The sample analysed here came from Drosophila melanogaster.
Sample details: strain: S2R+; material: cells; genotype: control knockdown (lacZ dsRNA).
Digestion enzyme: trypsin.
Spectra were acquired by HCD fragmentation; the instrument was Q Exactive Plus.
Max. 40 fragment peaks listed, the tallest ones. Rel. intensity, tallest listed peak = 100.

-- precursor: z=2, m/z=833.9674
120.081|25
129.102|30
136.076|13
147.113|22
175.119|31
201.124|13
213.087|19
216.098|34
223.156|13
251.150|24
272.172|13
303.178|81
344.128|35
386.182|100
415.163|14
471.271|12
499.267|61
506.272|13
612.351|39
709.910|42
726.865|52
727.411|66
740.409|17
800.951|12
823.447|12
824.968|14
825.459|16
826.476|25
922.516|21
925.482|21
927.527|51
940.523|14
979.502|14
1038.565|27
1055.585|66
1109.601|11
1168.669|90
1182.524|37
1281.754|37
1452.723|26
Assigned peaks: 386.182 is b3 | 1168.669 is y10 | 303.178 is y2 | 1055.585 is y9 | 727.411 is y6 | 499.267 is b4 | 927.527 is y8 | 709.910 is y12++ | 612.351 is b5 | 1281.754 is y11 | 175.119 is y1 | 1038.565 is y9-NH3 | 120.081 is imm(F) | 826.476 is y7 | 251.150 is int(HL) | 922.516 is b8-H2O | 740.409 is b6 | 825.459 is precursor-NH3++ | 940.523 is b8 | 824.968 is precursor-H2O++ | 223.156 is int(HL-CO) | 201.124 is int(TV) | 823.447 is b7-H2O | 471.271 is a4
Match: TFHLLQTVPVLDQR
Confidence: 99%
Mods: none
Molecular formula: C76H123N21O21
Theoretical neutral mass: 1665.9202 Da
Share of listed intensity explained: 71%
Backbone bonds with an ion: 9 of 13
Protein match: Protein mahjong (mahj, Q9W2F2)
Neutral mass: 1665.920 Da
Order not shown by the fragments: T1-F2, P9-D12